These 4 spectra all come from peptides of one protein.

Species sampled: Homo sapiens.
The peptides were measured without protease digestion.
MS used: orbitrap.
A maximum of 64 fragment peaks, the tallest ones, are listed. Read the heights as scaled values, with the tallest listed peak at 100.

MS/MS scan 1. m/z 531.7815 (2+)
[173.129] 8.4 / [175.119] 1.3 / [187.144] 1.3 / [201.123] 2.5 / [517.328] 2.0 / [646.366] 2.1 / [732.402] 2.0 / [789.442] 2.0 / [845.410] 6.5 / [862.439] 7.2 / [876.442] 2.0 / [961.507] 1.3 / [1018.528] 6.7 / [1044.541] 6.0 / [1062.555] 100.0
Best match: TVSEEVRSR (very high)
Identified fragments: a2 173.129; y1 175.119; b2 201.123; y5 646.366; y7-NH3 845.410; y7 862.439; y8 961.507; precursor 1062.555

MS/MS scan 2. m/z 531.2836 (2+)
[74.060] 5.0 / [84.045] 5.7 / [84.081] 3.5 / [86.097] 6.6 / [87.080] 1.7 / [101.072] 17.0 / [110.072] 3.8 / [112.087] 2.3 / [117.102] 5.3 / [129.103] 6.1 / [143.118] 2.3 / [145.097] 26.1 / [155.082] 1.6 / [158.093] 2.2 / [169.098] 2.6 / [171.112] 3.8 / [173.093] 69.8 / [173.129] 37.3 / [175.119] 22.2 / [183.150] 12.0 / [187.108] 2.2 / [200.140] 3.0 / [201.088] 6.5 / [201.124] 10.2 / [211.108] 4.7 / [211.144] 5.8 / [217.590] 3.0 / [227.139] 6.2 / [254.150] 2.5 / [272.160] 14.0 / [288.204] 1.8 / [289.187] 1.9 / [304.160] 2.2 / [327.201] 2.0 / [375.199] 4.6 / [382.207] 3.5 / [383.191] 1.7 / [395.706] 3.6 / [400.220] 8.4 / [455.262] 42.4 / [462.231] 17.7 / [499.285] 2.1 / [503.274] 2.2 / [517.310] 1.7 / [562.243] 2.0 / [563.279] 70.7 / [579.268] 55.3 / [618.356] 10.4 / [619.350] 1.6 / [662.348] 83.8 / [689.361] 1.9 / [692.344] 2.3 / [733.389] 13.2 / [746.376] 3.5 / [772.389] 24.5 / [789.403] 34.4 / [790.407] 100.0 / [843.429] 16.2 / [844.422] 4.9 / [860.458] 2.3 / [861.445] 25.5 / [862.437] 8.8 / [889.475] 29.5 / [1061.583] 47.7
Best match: TAVQVTSAER (very high)
Identified fragments: a1 74.060; imm(E-H2O) 84.045; imm(Q) 101.072; imm(R-NH3) 112.087; int AV-CO 143.118; a2 145.097; b2-H2O 155.082; y1-NH3 158.093; int AV 171.112; b2 173.093; int VT-CO 173.129; y1 175.119; int AE 201.088; int VT 201.124; b3-H2O 254.150; b3 272.160; y2 304.160; int VQV 327.201; y3 375.199; b4-H2O 382.207; b4-NH3 383.191; y7^2 395.706; b4 400.220; y4 462.231; b5 499.285; y5 563.279; y6 662.348; y7-H2O 772.389; y7 790.407; y8 889.475

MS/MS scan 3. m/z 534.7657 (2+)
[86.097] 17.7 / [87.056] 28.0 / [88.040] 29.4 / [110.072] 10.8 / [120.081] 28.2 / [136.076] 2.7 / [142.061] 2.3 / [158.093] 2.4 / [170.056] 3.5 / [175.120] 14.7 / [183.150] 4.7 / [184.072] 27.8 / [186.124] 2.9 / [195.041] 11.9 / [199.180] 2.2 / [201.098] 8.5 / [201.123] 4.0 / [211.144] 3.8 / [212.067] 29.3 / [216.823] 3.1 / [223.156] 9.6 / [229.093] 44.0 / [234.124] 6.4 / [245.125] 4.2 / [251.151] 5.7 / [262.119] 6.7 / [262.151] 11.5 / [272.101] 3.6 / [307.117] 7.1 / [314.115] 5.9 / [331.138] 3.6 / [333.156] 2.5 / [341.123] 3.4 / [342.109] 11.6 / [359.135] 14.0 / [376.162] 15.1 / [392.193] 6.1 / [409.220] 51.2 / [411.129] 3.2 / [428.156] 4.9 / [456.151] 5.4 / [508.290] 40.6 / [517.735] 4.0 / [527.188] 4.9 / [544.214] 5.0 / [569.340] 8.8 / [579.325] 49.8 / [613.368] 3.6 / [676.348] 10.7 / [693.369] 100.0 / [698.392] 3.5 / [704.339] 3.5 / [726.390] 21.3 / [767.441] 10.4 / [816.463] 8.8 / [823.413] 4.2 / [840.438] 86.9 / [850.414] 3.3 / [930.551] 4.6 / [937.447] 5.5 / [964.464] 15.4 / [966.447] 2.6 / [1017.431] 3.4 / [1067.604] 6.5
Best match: NNFNAVFSR (very high)
Identified fragments: a1 87.056; imm(F) 120.081; y1-NH3 158.093; y1 175.120; a2 201.098; b2-NH3 212.067; b2 229.093; int NF-CO 234.124; y2-NH3 245.125; int NF 262.119; y2 262.151; int FNA 333.156; b3-NH3 359.135; b3 376.162; y3-NH3 392.193; y3 409.220; y4 508.290; b5-NH3 544.214; y5 579.325; y6-NH3 676.348; y6 693.369; y7-NH3 823.413; y7 840.438; y8-NH3 937.447

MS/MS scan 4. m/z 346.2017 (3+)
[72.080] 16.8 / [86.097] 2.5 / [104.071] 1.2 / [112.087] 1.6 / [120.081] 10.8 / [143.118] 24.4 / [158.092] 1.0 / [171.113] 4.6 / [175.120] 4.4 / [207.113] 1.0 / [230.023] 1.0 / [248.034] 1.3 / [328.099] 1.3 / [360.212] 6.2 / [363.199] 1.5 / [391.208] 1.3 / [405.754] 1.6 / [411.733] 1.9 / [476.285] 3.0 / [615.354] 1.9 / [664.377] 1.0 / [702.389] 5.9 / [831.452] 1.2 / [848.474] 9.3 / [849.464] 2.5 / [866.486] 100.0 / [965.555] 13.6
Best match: AVFSRISTR (very high)
Identified fragments: imm(V) 72.080; imm(L/I) 86.097; imm(R-NH3) 112.087; imm(F) 120.081; a2 143.118; y1-NH3 158.092; b2 171.113; y1 175.120; y6^2 360.212; y3 363.199; int FSR 391.208; y4 476.285; y5-NH3 615.354; y6-NH3 702.389; y7-H2O 848.474; y7-NH3 849.464; y7 866.486; y8 965.555

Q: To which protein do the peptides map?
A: Neurofibromin (NF1, P21359).